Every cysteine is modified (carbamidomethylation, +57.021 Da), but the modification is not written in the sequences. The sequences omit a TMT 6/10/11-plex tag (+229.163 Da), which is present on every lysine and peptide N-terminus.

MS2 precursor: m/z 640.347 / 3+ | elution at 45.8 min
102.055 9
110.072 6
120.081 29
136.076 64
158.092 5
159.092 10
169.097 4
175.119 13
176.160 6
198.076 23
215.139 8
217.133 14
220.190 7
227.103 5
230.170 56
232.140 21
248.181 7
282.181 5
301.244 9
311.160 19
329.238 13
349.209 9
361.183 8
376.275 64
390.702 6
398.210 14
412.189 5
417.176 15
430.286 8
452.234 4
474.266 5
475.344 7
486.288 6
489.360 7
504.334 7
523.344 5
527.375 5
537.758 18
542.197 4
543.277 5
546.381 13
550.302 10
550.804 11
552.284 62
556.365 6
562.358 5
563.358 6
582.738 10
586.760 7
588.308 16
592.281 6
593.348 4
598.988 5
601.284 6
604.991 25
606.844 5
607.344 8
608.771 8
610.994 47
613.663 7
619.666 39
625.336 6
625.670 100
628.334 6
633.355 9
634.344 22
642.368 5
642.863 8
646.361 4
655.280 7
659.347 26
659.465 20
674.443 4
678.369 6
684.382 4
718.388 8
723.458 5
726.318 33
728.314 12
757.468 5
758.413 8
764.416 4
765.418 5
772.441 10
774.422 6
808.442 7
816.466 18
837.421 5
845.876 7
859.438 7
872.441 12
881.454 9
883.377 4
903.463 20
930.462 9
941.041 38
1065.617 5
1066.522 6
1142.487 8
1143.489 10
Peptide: VTGTLDYGADLGLK plus a calcium ion in place of two protons (+37.947 Da), site not determined
Certainty: strong
Next best: none in contention
Precursor neutral mass: 1918.019 Da
Assignments:
  136.076 immonium Y
  230.170 cleaved tag
  301.244 a_1
  329.238 b_1
  376.275 y_1
  398.210 y_5-NH3^2+
  430.286 b_2
  489.360 y_2
  543.277 y_8-H2O^2+
  546.381 y_3
  552.284 y_8^2+
  601.284 y_9-NH3^2+
  634.344 prec-H2O^3+
  659.465 y_4
  816.466 b_6

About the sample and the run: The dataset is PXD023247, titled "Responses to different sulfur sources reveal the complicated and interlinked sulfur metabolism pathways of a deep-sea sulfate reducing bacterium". Sample organism: Oceanidesulfovibrio marinus. Protease: trypsin. Fragmentation by HCD; spectra measured on Q Exactive Plus.